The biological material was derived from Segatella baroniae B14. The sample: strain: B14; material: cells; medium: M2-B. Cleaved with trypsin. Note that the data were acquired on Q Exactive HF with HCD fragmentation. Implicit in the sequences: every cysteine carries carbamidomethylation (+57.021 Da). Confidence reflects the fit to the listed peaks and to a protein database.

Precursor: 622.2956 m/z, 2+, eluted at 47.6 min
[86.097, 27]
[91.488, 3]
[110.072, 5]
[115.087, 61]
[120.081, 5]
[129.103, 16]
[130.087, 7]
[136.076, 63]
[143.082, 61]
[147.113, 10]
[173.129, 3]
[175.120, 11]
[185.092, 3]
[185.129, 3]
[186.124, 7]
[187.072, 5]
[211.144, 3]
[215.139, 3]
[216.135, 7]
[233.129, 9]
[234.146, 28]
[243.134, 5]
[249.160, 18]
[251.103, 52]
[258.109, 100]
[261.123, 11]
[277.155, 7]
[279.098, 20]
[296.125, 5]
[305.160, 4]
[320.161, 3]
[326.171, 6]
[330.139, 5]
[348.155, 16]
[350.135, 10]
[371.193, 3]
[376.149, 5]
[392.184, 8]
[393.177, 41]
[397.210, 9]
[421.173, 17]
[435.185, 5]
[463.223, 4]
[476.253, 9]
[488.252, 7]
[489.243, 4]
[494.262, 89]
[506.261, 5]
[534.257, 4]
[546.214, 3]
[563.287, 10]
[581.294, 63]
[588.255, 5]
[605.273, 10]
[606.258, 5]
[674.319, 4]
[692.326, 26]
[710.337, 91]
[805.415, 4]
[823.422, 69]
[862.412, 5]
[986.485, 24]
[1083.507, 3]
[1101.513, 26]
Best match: AADYIESPYSK 99%
PTMs: none
Precursor mass error: -0.1 ppm
Backbone bonds with an ion: 9 of 10
Protein: Putative lipoprotein (PBR_0668, D8DZR1)
Termini: one end was not made by the enzyme
Annotated peaks: imm L/I (86.097); a2 (115.087); y1-H2O (129.103); y1-NH3 (130.087); imm Y (136.076); b2 (143.082); y1 (147.113); internal SP (185.092); internal AD (187.072); internal IE-CO (215.139); y2-H2O (216.135); internal PY-CO (233.129); y2 (234.146); internal IE (243.134); internal YI-CO (249.160); internal YS (251.103); b3 (258.109); internal PY (261.123); internal YI (277.155); internal DY (279.098); internal SPY (348.155); internal ADY (350.135); internal DYI (392.184); a4 (393.177); y3 (397.210); b4 (421.173); internal ADYI (463.223); y4-H2O (476.253); y4 (494.262); a5 (506.261); b5 (534.257); y5-H2O (563.287); y5 (581.294); y6-H2O (692.326); y6 (710.337); y7-H2O (805.415); y7 (823.422); y8 (986.485); y9-H2O (1083.507); y9 (1101.513)